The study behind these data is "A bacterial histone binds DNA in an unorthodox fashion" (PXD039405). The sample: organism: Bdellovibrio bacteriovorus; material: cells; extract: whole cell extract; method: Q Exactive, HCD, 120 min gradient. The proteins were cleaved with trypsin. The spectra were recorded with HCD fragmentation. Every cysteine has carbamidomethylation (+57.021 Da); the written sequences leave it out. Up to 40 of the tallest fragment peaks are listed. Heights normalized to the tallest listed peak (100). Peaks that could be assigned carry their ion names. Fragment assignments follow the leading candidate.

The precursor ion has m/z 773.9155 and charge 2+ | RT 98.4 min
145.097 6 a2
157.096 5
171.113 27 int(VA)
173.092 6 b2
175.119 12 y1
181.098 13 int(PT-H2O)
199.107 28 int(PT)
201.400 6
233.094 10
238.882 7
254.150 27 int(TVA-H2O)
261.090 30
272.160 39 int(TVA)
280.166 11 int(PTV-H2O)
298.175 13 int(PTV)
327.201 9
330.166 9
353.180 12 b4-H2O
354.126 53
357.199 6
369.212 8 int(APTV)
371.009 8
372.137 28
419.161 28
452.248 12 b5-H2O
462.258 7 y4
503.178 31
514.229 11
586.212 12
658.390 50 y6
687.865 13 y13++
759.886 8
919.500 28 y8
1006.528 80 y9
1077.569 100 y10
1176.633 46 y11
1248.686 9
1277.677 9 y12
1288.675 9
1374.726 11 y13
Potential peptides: {"TAPTVASFNPVTSVR": 0.99}
Calculated mass: 1545.8151 Da
Matched intensity: 67%
Bonds covered: 9 of 14
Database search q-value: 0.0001
Protein match: Cell wall surface anchor family protein (Bd1449, Q6MN16)
Residues: 567-581
Precursor neutral mass: 1545.816 Da